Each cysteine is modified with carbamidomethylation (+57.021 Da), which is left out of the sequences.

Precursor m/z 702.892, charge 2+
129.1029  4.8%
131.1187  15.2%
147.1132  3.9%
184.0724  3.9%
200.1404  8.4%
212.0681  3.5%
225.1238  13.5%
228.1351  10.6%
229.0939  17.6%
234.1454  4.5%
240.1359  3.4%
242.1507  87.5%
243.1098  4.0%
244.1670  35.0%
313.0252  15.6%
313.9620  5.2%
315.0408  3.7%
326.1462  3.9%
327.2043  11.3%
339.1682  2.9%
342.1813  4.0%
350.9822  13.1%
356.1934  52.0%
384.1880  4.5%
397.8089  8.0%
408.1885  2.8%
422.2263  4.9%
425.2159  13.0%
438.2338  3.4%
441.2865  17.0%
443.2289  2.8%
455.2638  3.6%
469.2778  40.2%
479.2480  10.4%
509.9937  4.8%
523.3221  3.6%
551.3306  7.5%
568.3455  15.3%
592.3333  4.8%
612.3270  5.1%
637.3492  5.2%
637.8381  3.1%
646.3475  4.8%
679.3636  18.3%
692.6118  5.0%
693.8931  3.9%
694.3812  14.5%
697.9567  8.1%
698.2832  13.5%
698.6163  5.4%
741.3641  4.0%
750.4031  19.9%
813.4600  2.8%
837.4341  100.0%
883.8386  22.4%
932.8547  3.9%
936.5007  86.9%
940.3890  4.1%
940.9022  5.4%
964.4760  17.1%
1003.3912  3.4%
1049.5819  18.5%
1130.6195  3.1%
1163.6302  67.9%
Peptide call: IQNLVSASLGSTSK
P(correct): 99%
Share of listed intensity explained: 69%; Bond coverage: 12 of 13; Protein: Baculoviral IAP repeat-containing protein 2 (BIRC2, Q13490); Protein positions: 113-126; Species: Homo sapiens
Peak assignments: 129.1029 y1-H2O | 147.1132 y1 | 200.1404 NL-CO internal | 225.1238 b2-NH3 | 228.1351 NL internal | 234.1454 y2 | 242.1507 b2 | 243.1098 QN internal | 327.2043 NLV internal | 339.1682 b3-NH3 | 356.1934 b3 | 422.2263 y4 | 441.2865 a4 | 455.2638 QNLV internal | 469.2778 b4 | 479.2480 y5 | 568.3455 b5 | 592.3333 y6 | 637.8381 y13-NH3(2+) | 646.3475 y13(2+) | 679.3636 y7 | 694.3812 prec-NH3(2+) | 750.4031 y8 | 837.4341 y9 | 936.5007 y10 | 1049.5819 y11 | 1163.6302 y12

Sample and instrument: Sample: Homo sapiens. The data were collected using HCD fragmentation.